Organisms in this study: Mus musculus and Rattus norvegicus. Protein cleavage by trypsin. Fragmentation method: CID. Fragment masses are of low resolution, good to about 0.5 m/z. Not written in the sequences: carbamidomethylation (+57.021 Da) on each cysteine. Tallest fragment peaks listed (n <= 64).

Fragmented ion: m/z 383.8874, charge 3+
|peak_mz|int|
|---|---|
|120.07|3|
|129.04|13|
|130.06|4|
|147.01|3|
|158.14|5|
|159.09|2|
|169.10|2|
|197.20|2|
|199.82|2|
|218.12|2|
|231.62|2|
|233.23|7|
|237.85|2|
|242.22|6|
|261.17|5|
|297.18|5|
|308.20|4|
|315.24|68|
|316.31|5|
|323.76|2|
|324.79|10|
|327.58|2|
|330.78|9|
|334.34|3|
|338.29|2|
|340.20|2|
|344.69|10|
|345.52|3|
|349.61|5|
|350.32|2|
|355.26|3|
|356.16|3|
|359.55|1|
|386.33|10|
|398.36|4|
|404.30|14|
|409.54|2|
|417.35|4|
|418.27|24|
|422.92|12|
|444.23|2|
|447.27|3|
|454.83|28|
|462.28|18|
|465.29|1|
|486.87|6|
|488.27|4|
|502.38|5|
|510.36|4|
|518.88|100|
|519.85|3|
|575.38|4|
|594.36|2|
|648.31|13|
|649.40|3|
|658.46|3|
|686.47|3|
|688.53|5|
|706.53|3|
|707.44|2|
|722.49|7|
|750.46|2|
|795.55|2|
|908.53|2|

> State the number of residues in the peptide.
Number of residues: 9.

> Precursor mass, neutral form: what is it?
Applying (m/z − 1.00728) × 3 yields 1148.640 Da.

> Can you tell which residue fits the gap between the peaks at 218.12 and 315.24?
Gap: 97.12 | Match: proline (P) | Residue mass: 97.05

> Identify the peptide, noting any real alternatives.
IKLFWM[Oxidation]PAK
Assignment confidence: very strong, 99%
Not ruled out: nothing close

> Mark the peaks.
m/z 120.07: imm(F)
m/z 129.04: y1-H2O+
m/z 158.14: y3++
m/z 218.12: y2+
m/z 231.62: y4++
m/z 242.22: b2+
m/z 297.18: y3-H2O+
m/z 315.24: y3+
m/z 324.79: y5++
m/z 344.69: b5++
m/z 355.26: b3+
m/z 398.36: y6++
m/z 418.27: b6++
m/z 454.83: y7++
m/z 462.28: y4+
m/z 502.38: b4+
m/z 518.88: y8++
m/z 648.31: y5+
m/z 649.40: y5+ isotope
m/z 688.53: b5+
m/z 908.53: y7+

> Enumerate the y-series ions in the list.
y2, y3, y4, y5, y6, y7 and y8.

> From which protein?
Sodium-driven chloride bicarbonate exchanger (Slc4a10, Q5DTL9, Mus musculus), residues 959 to 967 (shared; other genes: 1).

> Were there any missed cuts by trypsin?
1, located after K2.

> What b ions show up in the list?
b2, b3, b4, b5 and b6.